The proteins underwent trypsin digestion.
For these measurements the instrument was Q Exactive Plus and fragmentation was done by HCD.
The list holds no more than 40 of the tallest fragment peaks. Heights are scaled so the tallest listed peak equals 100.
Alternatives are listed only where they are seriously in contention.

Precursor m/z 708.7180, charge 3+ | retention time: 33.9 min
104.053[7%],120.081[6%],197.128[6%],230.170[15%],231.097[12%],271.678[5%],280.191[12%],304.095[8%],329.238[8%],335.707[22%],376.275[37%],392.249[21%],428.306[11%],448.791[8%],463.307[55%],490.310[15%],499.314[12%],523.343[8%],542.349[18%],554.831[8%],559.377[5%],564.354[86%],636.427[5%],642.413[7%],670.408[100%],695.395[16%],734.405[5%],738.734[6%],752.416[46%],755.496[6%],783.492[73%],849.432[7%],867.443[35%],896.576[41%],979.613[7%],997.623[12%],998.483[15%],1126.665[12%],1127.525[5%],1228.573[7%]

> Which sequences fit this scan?
(+229.16)-VVNQLLTEMDGMTSK(+229.16) [99%]

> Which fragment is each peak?
b4 = 670.408 | y3 = 564.354 | b5 = 783.492 | y2 = 463.307 | y5 = 752.416 | b6 = 896.576 | y1 = 376.275 | y6 = 867.443 | b3 = 542.349 | y4 = 695.395 | y7 = 998.483 | cleaved tag = 230.170 | int TE = 231.097 | b7 = 997.623 | b8 = 1126.665 | b2 = 428.306 | b1 = 329.238 | int MDG = 304.095 | M immonium = 104.053 | b7-H2O = 979.613 | a4 = 642.413 | y9 = 1228.573 | y6-H2O = 849.432 | a5 = 755.496 | y8 = 1127.525 | y5-H2O = 734.405

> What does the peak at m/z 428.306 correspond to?
The peak at m/z 428.306 is b2: the first 2 residues (VV), charge 1+.

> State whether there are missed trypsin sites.
Missed sites: 0.

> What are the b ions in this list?
b1, b2, b3, b4, b5, b6, b7 and b8.

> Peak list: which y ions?
y1, y2, y3, y4, y5, y6, y7, y8 and y9.